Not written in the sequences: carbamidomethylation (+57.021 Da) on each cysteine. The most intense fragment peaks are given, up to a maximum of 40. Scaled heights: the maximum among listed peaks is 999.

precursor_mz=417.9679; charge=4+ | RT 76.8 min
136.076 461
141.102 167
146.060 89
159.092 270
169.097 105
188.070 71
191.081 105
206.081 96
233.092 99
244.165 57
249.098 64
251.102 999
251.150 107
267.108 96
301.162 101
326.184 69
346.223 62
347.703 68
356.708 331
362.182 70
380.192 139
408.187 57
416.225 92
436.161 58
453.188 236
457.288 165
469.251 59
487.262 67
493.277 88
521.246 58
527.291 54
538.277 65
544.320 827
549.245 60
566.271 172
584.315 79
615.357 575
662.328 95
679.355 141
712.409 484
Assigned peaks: 244.165 = y2 | 457.288 = y4 | 544.320 = y5 | 615.357 = y6 | 712.409 = y7 | 356.708 = y7(2+) | 527.291 = y5-NH3 | 347.703 = y7-H2O(2+) | 251.102 = a2 | 141.102 = internal PA-CO | 169.097 = internal PA | 249.098 = internal EH-H2O | 251.150 = internal HL | 267.108 = internal EH | 301.162 = internal SGR | 362.182 = internal EHL-H2O | 380.192 = internal EHL | 453.188 = internal WEH | 469.251 = internal PASGR | 493.277 = internal EHLL | 566.271 = internal WEHL | 136.076 = imm Y | 159.092 = imm W
Sequence: DYWEHLLPASGRPK
Certainty: probable, 90%
Close rivals: none in contention
Calculated mass: 1667.8420 Da; Precursor mass error: +0.3 ppm; Bond coverage: 5 of 13; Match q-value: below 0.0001; Protein match: Hcy-binding domain-containing protein (A0A8C4IDY6); Neutral mass: 1667.842 Da; Order not shown by the fragments: D1-L7, G11-R12, P13-K14

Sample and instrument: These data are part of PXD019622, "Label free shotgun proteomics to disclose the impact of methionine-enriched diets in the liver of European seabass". Organism of origin: Dicentrarchus labrax. Recorded for this sample: material: liver; time: 85 days of feeding. Peptides were generated by digestion with trypsin. The experiment used Q Exactive as its mass spectrometer.